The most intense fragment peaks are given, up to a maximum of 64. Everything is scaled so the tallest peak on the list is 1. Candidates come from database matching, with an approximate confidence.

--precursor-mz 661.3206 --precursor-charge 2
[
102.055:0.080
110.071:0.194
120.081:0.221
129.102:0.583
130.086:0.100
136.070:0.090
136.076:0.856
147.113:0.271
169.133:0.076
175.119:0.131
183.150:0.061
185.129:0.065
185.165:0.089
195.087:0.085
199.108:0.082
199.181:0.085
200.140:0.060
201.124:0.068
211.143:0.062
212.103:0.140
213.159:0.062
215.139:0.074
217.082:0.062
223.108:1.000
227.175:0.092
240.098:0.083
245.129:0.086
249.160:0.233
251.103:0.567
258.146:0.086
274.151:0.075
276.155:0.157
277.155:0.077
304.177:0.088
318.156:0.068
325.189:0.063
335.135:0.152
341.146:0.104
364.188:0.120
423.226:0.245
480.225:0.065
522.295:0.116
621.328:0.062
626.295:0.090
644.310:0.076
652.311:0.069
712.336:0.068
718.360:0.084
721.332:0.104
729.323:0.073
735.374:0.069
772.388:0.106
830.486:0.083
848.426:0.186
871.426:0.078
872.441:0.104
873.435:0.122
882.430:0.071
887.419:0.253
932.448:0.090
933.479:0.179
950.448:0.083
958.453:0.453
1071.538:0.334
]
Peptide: unknown

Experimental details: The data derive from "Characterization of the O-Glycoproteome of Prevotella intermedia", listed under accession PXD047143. The sample is from Prevotella intermedia ATCC 25611 = DSM 20706. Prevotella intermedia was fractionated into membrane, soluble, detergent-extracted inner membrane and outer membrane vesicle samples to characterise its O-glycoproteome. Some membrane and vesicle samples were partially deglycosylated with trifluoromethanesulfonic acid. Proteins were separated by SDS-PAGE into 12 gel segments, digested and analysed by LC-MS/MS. Experimental condition: strain: ATCC 25611. Digested with trypsin. The spectra were recorded on Orbitrap Fusion Lumos.